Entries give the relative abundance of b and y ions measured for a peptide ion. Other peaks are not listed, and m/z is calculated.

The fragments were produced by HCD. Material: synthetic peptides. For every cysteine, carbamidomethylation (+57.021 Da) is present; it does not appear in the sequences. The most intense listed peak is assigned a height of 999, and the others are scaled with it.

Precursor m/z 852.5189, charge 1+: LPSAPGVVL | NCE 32
(211.1441,76) = b2+, (231.1703,35) = y2+, (298.1761,83) = b3+, (369.2133,182) = b4+, (484.3130,999) = y5+,
(523.2875,69) = b6+, (555.3501,109) = y6+, (622.3559,208) = b7+, (721.4243,169) = b8+, (739.4349,92) = y8+

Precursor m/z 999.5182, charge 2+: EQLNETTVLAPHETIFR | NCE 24
(258.1085,102) = b2+, (485.2354,86) = b4+, (614.2780,92) = b5+, (814.4255,106) = y14++, (870.9676,281) = y15++,
(899.4734,999) = y7+, (915.4418,88) = b8+, (970.5105,596) = y8+, (1028.5259,107) = b9+, (1083.5946,763) = y9+,
(1099.5630,149) = b10+, (1182.6630,254) = y10+, (1283.7107,243) = y11+, (1384.7583,275) = y12+, (1513.8009,118) = y13+,
(1563.7649,85) = b14+, (1627.8439,121) = y14+

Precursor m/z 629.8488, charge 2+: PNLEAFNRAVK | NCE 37
(147.1128,106) = y1+, (212.1030,999) = b2+, (246.1812,33) = y2+, (317.2183,28) = y3+, (325.1870,202) = b3+,
(367.7190,7) = y6++, (403.2376,18) = y7++, (454.2296,66) = b4+, (467.7589,12) = y8++, (471.7432,42) = b8++,
(473.3195,42) = y4+, (507.2618,30) = b9++, (524.3009,22) = y9++, (525.2667,23) = b5+, (581.3224,47) = y10++,
(587.3624,101) = y5+, (734.4308,236) = y6+, (805.4679,575) = y7+, (934.5105,446) = y8+, (942.4792,29) = b8+,
(1013.5163,28) = b9+, (1047.5946,349) = y9+, (1112.5847,20) = b10+, (1161.6375,253) = y10+

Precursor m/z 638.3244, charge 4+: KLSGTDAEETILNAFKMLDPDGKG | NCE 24
(237.1214,121) = y5++, (261.1557,86) = y3+, (294.6348,51) = y6++, (401.7007,84) = b8++, (466.2220,89) = b9++,
(473.2354,408) = y5+, (506.9377,60) = y14+++, (516.7458,121) = b10++, (540.6202,61) = y15+++, (554.2788,142) = y10++,
(573.2878,106) = b11++, (588.2624,188) = y6+, (589.7974,177) = y11++, (602.3144,224) = b6+, (626.6486,47) = y17+++,
(629.8299,191) = b12++, (646.8188,599) = y12++, (673.3515,268) = b7+, (703.3608,999) = y13++, (722.3699,84) = b14++,
(759.9029,274) = y14++, (802.3941,175) = b8+, (810.4267,500) = y15++, (874.9480,318) = y16++, (925.4719,127) = b17++,
(931.4367,100) = b9+, (939.4693,54) = y17++, (1032.4844,157) = b10+, (1145.5673,72) = b21++, (1145.5685,72) = b11+

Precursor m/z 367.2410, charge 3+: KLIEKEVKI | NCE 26
(132.1019,626) = y1+, (242.1863,149) = b2+, (260.1969,411) = y2+, (308.7050,124) = y5++, (355.2704,205) = b3+,
(359.2653,274) = y3+, (371.2289,114) = b6++, (373.2263,96) = y6++, (420.7631,106) = b7++, (429.7684,529) = y7++,
(484.3130,226) = b4+, (484.8106,219) = b8++, (486.3104,999) = y8++, (488.3079,306) = y4+, (612.4079,83) = b5+,
(616.4028,217) = y5+, (741.4505,111) = b6+, (745.4454,836) = y6+, (840.5189,235) = b7+, (858.5295,497) = y7+

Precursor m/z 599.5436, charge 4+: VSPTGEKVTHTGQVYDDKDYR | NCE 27
(175.1190,59) = y1+, (187.1077,354) = b2+, (291.1557,46) = y4++, (338.1823,535) = y2+, (348.6692,399) = y5++,
(406.1827,23) = y6++, (453.2092,59) = y3+, (487.7143,25) = y7++, (499.5637,28) = y12+++, (533.2462,26) = y13+++,
(566.2690,38) = y14+++, (567.2811,43) = b16+++, (569.2986,96) = b11++, (571.2722,16) = b6+, (581.3042,72) = y4+,
(608.9673,34) = y15+++, (629.7886,64) = y10++, (661.8386,37) = b13++, (670.9887,212) = y17+++, (680.3124,146) = y11++,
(686.6640,24) = b19+++, (696.3311,75) = y5+, (704.6713,295) = y18+++, (737.0222,999) = y19+++, (799.3657,50) = y13++,
(811.3581,77) = y6+, (848.8999,36) = y14++, (912.9474,29) = y15++, (974.4214,86) = y7+, (1005.9794,22) = y17++,
(1056.5033,33) = y18++, (1073.4899,36) = y8+